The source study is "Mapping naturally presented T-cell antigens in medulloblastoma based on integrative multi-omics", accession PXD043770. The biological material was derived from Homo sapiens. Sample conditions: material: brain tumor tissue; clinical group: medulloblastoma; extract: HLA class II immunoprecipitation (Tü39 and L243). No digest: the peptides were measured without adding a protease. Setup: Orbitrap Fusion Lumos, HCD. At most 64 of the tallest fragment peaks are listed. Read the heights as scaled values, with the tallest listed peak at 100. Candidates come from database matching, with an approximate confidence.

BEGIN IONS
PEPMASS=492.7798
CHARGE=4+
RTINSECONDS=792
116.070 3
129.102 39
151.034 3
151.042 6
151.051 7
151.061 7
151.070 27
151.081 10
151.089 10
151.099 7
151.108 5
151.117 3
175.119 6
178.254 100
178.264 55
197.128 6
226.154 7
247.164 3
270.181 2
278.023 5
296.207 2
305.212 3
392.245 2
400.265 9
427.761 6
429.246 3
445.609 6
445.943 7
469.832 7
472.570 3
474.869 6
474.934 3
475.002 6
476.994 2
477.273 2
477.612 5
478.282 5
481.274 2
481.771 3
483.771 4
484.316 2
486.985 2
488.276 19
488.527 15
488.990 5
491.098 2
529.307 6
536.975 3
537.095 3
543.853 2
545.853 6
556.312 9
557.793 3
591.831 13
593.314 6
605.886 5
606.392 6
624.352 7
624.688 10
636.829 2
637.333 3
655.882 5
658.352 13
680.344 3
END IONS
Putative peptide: PKRKVSSAEGAAKEEPKR
Probability correct: 99%
Calculated monoisotopic mass: 1967.0912 Da
Mass error: -0.6 ppm
Share of listed intensity explained: 29%
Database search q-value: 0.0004
Source protein: Non-histone chromosomal protein HMG-14 (HMGN1, P05114)
Protein's organism: Homo sapiens
Residues whose order the peaks leave open: R3-V5, E9-A11, P16-K17
Identified fragments: 175.119 y1, 400.265 y3, 529.307 y4, 658.352 y5, 429.246 y7++, 557.793 y10++, 593.314 y11++, 636.829 y12++, 680.344 y13++, 624.352 y17+++, 226.154 b2, 305.212 b5++, 392.245 b7++, 427.761 b8++, 556.312 b11++, 591.831 b12++, 655.882 b13++, 247.164 b4-NH3++, 296.207 b5-H2O++, 483.771 b9-NH3++, 488.276 p-H2O++++, 488.527 p-NH3++++, 624.688 y17+++ M+1, 637.333 y12++ M+1